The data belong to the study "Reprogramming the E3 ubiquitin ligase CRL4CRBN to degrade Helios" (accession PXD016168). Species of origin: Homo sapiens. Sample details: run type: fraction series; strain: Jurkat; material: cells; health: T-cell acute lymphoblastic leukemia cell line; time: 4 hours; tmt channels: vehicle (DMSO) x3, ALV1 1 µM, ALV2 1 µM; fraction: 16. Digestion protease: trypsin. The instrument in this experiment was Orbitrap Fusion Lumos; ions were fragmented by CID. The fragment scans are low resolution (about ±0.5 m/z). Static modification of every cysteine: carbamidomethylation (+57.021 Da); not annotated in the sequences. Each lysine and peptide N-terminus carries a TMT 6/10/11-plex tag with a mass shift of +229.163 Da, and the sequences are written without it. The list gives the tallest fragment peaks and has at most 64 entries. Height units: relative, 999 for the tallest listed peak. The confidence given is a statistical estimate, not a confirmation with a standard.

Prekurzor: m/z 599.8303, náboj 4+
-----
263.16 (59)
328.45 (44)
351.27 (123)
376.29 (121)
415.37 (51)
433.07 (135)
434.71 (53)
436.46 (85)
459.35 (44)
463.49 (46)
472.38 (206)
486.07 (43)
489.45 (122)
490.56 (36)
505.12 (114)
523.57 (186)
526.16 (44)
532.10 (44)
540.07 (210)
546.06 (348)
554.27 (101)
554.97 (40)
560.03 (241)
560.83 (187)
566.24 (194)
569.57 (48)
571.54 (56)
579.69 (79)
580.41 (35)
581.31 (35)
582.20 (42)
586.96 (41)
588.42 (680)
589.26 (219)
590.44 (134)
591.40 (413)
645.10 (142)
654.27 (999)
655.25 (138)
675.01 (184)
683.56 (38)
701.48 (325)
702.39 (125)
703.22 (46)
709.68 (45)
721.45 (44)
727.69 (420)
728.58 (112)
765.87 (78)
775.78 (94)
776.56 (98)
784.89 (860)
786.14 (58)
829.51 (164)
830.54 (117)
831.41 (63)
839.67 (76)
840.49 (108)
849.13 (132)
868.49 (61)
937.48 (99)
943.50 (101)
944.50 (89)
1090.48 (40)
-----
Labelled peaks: 376.29 is y1 | 489.45 is y2 | 590.44 is y3 | 433.07 is y5++ | 540.07 is y7++ | 654.27 is y9++ | 436.46 is y9+++ | 784.89 is y11++ | 523.57 is y11+++ | 566.24 is y12+++ | 459.35 is b2 | 588.42 is b3 | 701.48 is b4 | 351.27 is b4++ | 829.51 is b5 | 943.50 is b6 | 1090.48 is b7 | 546.06 is b7++ | 645.10 is y9-H2O++ | 839.67 is y12-H2O++ | 472.38 is y2-NH3 or b6++ | 727.69 is y10++ or y4 | 490.56 is y2 M+1 | 589.26 is b3 M+1 | 702.39 is b4 M+1
Peptide call: NDEIQNFIDTLHHTLK
Confidence in the match: very strong